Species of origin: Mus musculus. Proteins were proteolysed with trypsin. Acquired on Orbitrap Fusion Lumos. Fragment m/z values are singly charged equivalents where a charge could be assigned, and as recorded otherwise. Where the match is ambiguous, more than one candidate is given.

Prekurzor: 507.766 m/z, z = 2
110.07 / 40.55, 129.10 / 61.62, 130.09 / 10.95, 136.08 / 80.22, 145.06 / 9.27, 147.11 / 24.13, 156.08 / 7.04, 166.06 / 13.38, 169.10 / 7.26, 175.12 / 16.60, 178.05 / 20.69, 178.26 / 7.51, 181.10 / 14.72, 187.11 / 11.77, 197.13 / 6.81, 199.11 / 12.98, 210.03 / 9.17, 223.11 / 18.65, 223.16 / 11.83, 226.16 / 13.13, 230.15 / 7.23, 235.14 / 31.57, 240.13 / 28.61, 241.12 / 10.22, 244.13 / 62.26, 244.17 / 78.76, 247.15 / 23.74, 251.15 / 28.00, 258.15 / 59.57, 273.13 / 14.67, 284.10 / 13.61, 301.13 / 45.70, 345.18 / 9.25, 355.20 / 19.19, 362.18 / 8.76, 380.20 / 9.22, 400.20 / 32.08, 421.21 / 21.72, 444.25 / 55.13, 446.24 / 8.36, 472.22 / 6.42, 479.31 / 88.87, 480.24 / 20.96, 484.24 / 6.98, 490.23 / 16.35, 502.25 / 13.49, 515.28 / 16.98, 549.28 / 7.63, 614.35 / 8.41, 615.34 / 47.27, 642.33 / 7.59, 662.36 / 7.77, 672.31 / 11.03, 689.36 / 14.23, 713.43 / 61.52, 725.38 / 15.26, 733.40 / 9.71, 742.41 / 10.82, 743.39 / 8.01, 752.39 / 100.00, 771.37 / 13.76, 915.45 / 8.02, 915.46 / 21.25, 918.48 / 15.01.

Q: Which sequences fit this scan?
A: VYHLEEPK (99%)

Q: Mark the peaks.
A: 110.07 imm(H); 129.10 y1-H2O; 130.09 y1-NH3; 136.08 imm(Y); 147.11 y1; 226.16 y2-H2O; 235.14 a2; 244.17 y2; 355.20 y3-H2O; 362.18 internal-HLE-H2O; 380.20 internal-HLE; 400.20 b3; 484.24 y4-H2O; 502.25 y4; 615.34 y5; 642.33 b5; 752.39 y6; 771.37 b6; 915.46 y7

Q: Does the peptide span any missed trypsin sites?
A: Zero.

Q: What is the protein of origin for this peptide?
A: Ribosomal oxygenase 1 (Riox1, Q9JJF3), residues 538 to 545.

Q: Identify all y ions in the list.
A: y1, y2, y4, y5, y6 and y7.